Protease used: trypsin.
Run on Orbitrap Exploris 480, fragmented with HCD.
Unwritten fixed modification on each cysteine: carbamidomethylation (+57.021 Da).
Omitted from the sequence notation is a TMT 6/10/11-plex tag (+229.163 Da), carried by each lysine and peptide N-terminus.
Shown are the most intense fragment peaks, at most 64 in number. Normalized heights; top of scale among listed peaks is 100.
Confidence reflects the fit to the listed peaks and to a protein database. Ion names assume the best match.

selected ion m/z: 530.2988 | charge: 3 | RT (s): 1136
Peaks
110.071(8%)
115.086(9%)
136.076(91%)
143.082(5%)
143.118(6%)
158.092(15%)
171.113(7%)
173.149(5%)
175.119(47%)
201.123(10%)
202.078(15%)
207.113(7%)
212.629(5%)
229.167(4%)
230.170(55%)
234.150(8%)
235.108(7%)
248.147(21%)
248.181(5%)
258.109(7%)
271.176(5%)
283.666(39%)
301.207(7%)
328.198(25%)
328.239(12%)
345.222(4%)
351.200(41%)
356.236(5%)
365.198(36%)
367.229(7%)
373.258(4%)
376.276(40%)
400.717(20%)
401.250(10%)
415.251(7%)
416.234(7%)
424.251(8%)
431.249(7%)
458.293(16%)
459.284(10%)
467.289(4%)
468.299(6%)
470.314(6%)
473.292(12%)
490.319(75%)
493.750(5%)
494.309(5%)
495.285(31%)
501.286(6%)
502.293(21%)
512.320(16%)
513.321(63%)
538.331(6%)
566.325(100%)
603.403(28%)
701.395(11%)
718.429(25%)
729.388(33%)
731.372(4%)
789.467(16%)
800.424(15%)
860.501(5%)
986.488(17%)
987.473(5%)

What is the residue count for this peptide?
Residue count: 11.

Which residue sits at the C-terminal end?
Lysine, K.

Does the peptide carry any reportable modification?
Yes, the following: deamidation on N8.

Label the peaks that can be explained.
376.276 -> y_1 +K | 490.319 -> y_2 +N | 603.403 -> y_3 +L | 718.429 -> y_4 +N[Deamidated] | 789.467 -> y_5 +A | 860.501 -> y_6 +A | 367.229 -> b_1 +H | 424.251 -> b_2 +G | 212.629 -> b_2^2+ | 495.285 -> b_3 +A | 248.147 -> b_3^2+ | 566.325 -> b_4 +A | 283.666 -> b_4^2+ | 729.388 -> b_5 +Y | 365.198 -> b_5^2+ | 800.424 -> b_6 +A | 400.717 -> b_6^2+ | 986.488 -> b_8 +AN[Deamidated] | 493.750 -> b_8^2+ | 473.292 -> y_2-17 | 467.289 -> a_3 | 538.331 -> a_4 | 701.395 -> a_5 | 115.086 -> AA-28 internal | 143.082 -> AA internal | 207.113 -> AY-28 internal | 235.108 -> AY internal | 258.109 -> AAN[Deamidated] internal | 110.071 -> imm. H | 136.076 -> imm. Y | 230.170 -> cleaved tag

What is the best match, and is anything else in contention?
HGAAYAAN[Deamidated]LNK, very high

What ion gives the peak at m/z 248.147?
The signal at m/z 248.147 corresponds to b_3^2+, namely the first 3 residues (HGA), charge 2+.

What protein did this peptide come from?
Superoxide dismutase (EG352_16895, A0A1Z3W7F0, Chryseobacterium indologenes), residues 50 to 60.

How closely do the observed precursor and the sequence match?
Calc. m/z 530.2998, error -1.8 ppm.